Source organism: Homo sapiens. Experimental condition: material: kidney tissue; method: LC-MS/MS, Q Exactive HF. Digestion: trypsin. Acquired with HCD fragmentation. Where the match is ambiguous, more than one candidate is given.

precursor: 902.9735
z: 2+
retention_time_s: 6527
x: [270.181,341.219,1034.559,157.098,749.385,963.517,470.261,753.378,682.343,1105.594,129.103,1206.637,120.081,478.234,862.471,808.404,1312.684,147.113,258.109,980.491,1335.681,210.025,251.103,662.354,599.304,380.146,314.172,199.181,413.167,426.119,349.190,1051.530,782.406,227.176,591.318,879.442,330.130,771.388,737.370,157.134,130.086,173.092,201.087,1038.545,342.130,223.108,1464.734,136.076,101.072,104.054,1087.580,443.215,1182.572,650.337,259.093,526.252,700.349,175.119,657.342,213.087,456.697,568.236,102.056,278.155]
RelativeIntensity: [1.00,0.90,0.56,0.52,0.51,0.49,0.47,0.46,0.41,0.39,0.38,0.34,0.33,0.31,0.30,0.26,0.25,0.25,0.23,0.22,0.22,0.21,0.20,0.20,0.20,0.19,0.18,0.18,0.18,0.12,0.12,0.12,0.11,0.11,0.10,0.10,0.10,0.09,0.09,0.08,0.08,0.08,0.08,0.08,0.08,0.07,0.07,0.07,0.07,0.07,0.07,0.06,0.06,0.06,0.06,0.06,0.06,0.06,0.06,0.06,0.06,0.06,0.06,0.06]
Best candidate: [+43.0058]-LLAEETAATISAIEAMK
Certainty: high
Modifications: carbamylation on the N-terminus
Formula: C77H133N19O28S
Calculated mass: 1803.9288 Da
Precursor mass error: +2.0 ppm
Matched intensity: 71%
Species: Homo sapiens
Order not shown by the fragments: none
Fragment ions: 102.056 imm(E), 104.054 imm(M), 129.103 a1, 130.086 y1-17, 147.113 y1, 157.098 b1, 173.092 internal TA, 201.087 internal AE, 259.093 internal EE, 270.181 b2, 278.155 y2, 314.172 internal LAE, 330.130 internal AEE, 341.219 b3, 349.190 y3, 443.215 internal LAEE, 470.261 b4, 478.234 y4, 591.318 y5, 599.304 b5, 662.354 y6, 682.343 b6-18, 700.349 b6, 749.385 y7, 753.378 b7-18, 771.388 b7, 862.471 y8, 963.517 y9, 1034.559 y10, 1038.545 b10-18, 1087.580 y11-18, 1105.594 y11, 1206.637 y12, 1335.681 y13, 1464.734 y14